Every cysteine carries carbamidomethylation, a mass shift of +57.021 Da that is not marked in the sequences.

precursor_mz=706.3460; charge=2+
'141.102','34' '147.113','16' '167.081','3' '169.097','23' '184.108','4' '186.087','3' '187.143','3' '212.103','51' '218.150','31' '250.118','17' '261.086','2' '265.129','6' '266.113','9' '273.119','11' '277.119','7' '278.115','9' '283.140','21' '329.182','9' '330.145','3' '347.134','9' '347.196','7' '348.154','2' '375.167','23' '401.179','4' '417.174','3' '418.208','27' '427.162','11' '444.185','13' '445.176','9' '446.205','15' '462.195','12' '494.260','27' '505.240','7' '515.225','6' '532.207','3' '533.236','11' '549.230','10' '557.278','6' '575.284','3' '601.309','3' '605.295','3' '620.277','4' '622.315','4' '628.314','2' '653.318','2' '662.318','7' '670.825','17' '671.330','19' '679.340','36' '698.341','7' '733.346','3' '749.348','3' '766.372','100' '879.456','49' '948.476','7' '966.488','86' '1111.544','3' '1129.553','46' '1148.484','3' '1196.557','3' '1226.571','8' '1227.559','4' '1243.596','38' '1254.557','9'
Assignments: 147.113: y1 +K, 218.150: y2 +A, 347.196: y3 +E, 494.260: y4 +F, 622.315: y5 +Q, 679.340: y6 +G, 766.372: y7 +S, 879.456: y8 +I, 966.488: y9 +S, 1129.553: y10 +Y, 1243.596: y11 +N, 670.825: y12²⁺ +P, 169.097: b2 +AP, 283.140: b3 +N, 446.205: b4 +Y, 533.236: b5 +S, 733.346: b7 +IS, 329.182: y3-H2O, 605.295: y5-NH3, 662.318: y6-NH3, 749.348: y7-NH3, 948.476: y9-H2O, 1111.544: y10-H2O, 1226.571: y11-NH3, 265.129: b3-H2O, 266.113: b3-NH3, 515.225: b5-H2O, 628.314: b6-H2O, 141.102: a2, 418.208: a4, 505.240: a5, 184.108: internal-PN-CO, 186.087: internal-GQ, 212.103: internal-PN, 250.118: internal-NY-CO, 273.119: internal-SGQ, 277.119: internal-FE, 278.115: internal-NY, 330.145: internal-FEA-H2O, 348.154: internal-FEA, 375.167: internal-PNY, 462.195: internal-PNYS, 575.284: internal-PNYSI, 671.330: y12²⁺ 13C
Likeliest peptide: APNYSISGQFEAK (very high)
Calculated monoisotopic mass: 1410.6779 Da
Precursor mass error: -0.4 ppm
Intensity explained: 88%
Backbone bonds with an ion: 12 of 12
Species: Bdellovibrio bacteriovorus
Order not fixed by the main ion series: none

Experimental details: Experimental condition: organism: Bdellovibrio bacteriovorus; material: cells; extract: whole cell extract; method: Q Exactive, HCD, 120 min gradient. Proteolytic enzyme: trypsin. Fragmentation was done with HCD.